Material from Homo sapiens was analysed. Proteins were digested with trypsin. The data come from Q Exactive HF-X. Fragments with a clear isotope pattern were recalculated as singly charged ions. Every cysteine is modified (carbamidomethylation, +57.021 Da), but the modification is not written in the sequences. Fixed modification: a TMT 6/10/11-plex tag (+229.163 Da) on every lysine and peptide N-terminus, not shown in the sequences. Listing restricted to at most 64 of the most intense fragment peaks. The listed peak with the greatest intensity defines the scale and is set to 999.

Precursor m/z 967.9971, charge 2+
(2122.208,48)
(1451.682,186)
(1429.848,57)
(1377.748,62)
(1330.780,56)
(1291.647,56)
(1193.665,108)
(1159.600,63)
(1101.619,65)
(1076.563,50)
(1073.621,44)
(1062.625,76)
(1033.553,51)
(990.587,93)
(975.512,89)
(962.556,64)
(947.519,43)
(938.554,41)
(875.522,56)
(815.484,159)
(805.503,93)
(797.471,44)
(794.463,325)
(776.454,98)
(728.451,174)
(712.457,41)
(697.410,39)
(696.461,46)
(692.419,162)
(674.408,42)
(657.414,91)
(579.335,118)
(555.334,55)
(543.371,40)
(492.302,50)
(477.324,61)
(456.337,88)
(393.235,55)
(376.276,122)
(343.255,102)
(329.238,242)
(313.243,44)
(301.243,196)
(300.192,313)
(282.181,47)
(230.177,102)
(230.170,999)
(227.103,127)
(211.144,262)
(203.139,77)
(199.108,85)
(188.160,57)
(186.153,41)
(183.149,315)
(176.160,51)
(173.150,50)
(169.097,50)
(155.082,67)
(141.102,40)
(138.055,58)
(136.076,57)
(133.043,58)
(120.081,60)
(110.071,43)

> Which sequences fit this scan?
IISNASCTTNCLAPLA
Probability: 99%

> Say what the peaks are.
imm. C(cam) (133.043); y2+ (203.139); intact tag (230.170); y3-H2O+ (282.181); y3+ (300.192); b1+ (343.255); b2+ (456.337); b3+ (543.371); b4+ (657.414); b5+ (728.451); b6-H2O+ (797.471); b6+ (815.484); a7+ (947.519); b7+ (975.512); b8+ (1076.563); b9-H2O+ (1159.600); b10+ (1291.647); b11+ (1451.682)

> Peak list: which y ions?
y2 and y3.

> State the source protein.
Glyceraldehyde-3-phosphate dehydrogenase (GAPDH, P04406), residues 146 to 161.